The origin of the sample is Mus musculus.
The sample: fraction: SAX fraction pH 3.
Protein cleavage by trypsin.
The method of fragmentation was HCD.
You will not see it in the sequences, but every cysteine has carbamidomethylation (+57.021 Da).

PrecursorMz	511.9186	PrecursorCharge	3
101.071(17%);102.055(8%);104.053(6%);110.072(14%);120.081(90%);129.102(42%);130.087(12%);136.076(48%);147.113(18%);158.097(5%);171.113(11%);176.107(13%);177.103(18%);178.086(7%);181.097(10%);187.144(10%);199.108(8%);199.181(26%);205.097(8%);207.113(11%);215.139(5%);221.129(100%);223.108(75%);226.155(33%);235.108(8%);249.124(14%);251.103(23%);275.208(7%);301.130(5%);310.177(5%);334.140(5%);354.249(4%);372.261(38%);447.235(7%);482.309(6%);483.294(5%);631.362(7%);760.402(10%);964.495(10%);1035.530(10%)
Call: TFSYAGFEMQPKK, firm
Mods: none; Calculated mass: 1532.7334 Da; Intensity explained: 83%; Taxon: Mus musculus
Peak annotations:
101.07  Q immonium
102.06  E immonium
104.05  M immonium
120.08  F immonium
129.10  y1-H2O
130.09  y1-NH3
136.08  Y immonium
147.11  y1
177.10  internal-GF-CO
205.10  internal-GF
207.11  internal-FS-CO
221.13  a2
223.11  internal-SY-CO
226.16  internal-PK
235.11  internal-FS
249.12  b2
251.10  internal-SY
275.21  y2
334.14  internal-GFE
354.25  y3-H2O
372.26  y3
482.31  y4-H2O
483.29  y4-NH3
631.36  y5
760.40  y6
964.50  y8
1035.53  y9